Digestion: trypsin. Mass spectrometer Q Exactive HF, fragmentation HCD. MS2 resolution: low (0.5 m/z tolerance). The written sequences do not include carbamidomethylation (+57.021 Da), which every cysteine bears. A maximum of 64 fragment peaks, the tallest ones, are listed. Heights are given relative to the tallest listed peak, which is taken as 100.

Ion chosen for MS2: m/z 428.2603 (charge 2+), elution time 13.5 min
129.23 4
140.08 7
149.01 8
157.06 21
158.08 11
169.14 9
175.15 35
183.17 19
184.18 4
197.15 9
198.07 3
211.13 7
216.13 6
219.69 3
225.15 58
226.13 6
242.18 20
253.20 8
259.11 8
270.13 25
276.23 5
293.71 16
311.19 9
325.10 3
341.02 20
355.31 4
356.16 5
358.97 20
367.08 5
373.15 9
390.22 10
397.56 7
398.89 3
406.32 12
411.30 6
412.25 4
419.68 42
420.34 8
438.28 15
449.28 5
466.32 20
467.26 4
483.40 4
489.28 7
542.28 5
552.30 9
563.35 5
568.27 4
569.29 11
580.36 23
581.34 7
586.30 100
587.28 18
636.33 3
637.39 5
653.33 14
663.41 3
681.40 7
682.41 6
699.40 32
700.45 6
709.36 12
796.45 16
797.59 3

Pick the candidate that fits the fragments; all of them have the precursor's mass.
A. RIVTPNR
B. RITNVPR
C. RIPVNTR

Candidate C.

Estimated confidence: very high, 99%
Explained peaks:
| m/z | ion |
|---|---|
| 175.15 | y1 +R |
| 276.23 | y2 +T |
| 390.22 | y3 +N |
| 489.28 | y4 +V |
| 586.30 | y5 +P |
| 293.71 | y5^2 |
| 699.40 | y6 +I |
| 270.13 | b2 +RI |
| 466.32 | b4 +PV |
| 580.36 | b5 +N |
| 157.06 | y1-18 |
| 259.11 | y2-17 |
| 373.15 | y3-17 |
| 568.27 | y5-18 |
| 569.29 | y5-17 |
| 253.20 | b2-17 |
| 449.28 | b4-17 |
| 563.35 | b5-17 |
| 663.41 | b6-18 |
| 129.23 | a1 |
| 242.18 | a2 |
| 438.28 | a4 |
| 419.68 | precursor-18^2 |
| 467.26 | b4 iso1 |
| 581.34 | b5 iso1 |
| 587.28 | y5 iso1 |
| 700.45 | y6 iso1 |